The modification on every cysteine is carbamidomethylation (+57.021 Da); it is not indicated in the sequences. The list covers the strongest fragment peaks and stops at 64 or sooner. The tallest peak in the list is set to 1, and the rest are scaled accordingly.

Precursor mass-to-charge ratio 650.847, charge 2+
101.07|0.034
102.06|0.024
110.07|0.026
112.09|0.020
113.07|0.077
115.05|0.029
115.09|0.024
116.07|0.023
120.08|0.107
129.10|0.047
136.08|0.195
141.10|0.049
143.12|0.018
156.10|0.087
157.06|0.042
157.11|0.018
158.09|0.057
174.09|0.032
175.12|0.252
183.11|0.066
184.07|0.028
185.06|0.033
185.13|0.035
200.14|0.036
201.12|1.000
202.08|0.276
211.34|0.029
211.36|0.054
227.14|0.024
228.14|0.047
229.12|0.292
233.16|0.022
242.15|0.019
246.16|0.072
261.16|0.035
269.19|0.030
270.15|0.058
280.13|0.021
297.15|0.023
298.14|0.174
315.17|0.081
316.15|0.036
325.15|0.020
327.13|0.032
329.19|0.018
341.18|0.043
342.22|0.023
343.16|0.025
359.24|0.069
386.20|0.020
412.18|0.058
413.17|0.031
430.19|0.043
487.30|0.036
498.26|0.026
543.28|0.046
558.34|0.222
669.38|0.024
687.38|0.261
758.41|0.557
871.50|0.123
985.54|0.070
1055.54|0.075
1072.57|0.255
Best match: DISNLAEAQLAR (confidence 99%)
Mods: none | Molecular formula: C54H93N17O20 | Calculated monoisotopic mass: 1299.6783 Da | Share of listed intensity explained: 77% | Bond coverage: 10 of 11 | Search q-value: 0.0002 | Protein: DNA-directed RNA polymerase subunit beta (rpoB, Q0K606) | Species: Cupriavidus necator | Neutral mass: 1299.679 Da
Peaks accounted for: 175.12 y1; 246.16 y2; 359.24 y3; 487.30 y4; 558.34 y5; 687.38 y6; 758.41 y7; 871.50 y8; 985.54 y9; 1072.57 y10; 229.12 b2; 316.15 b3; 430.19 b4; 543.28 b5; 1055.54 b10; 157.11 y1-H2O; 158.09 y1-NH3; 342.22 y3-NH3; 298.14 b3-H2O; 412.18 b4-H2O; 413.17 b4-NH3; 201.12 a2; 174.09 internal SN-CO; 184.07 internal SN-H2O; 185.13 internal LA; 200.14 internal NL-CO; 202.08 internal SN; 228.14 internal NL; 242.15 internal QL; 315.17 internal ISN; 386.20 internal SNLA; 101.07 immonium Q; 102.06 immonium E; 112.09 immonium R-NH3

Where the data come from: The sample comes from Cupriavidus necator H16. Conditions of this sample: strain: Re2058/pCB113 (derived from H16); material: promoter pull-down eluate from crude protein extract; medium: mineral salts medium with canola oil and urea; treatment: promoter DNA pull-down. The sample was digested using trypsin. Which instrument? Q Exactive HF. The software merged each recognised isotope cluster into one peak at charge 1.